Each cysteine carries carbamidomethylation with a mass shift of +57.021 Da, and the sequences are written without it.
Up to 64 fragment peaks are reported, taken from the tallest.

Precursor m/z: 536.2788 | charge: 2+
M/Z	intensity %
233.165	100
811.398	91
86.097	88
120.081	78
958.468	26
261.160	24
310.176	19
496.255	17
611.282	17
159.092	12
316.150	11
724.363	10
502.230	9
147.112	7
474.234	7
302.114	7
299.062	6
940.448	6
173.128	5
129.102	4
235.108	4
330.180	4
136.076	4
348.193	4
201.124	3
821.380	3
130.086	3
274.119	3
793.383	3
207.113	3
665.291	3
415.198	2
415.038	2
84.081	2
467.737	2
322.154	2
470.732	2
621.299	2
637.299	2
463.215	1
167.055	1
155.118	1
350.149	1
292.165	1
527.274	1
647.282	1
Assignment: LFSIDWYK
Conf.: 99%
Modifications: none
Calculated monoisotopic mass: 1070.5437 Da
Matched intensity: 95%
Backbone bonds with an ion: 7 of 7
Measured neutral mass: 1070.543 Da
Identified fragments: 84.08 -> imm. K-NH3 | 86.10 -> imm. L/I | 120.08 -> imm. F | 129.10 -> y1-H2O | 130.09 -> y1-NH3 | 136.08 -> imm. Y | 147.11 -> y1 | 159.09 -> imm. W | 173.13 -> int SI-CO | 201.12 -> int SI | 207.11 -> int FS-CO | 233.17 -> a2 | 235.11 -> int FS | 261.16 -> b2 | 274.12 -> int DW-CO | 292.17 -> y2-H2O | 302.11 -> int DW | 310.18 -> y2 | 316.15 -> int SID | 322.15 -> int WY-CO | 330.18 -> b3-H2O | 348.19 -> b3 | 350.15 -> int WY | 415.20 -> int IDW | 470.73 -> y7-H2O^2+ | 496.26 -> y3 | 502.23 -> int SIDW | 527.27 -> p-H2O^2+ | 611.28 -> y4 | 724.36 -> y5 | 793.38 -> y6-H2O | 811.40 -> y6 | 940.45 -> y7-H2O | 958.47 -> y7

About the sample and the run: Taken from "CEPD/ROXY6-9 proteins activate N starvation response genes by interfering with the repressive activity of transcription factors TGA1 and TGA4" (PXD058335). Sampled organism(s): Arabidopsis thaliana. Sample conditions: strain: Col-0; material: root; treatment: biotin 150 µM, 1 h; extract: streptavidin pull-down of biotinylated proteins. Proteolytic enzyme: trypsin. What were the spectra measured on? Q Exactive HF. Fragment m/z values are singly charged equivalents where a charge could be assigned, and as recorded otherwise.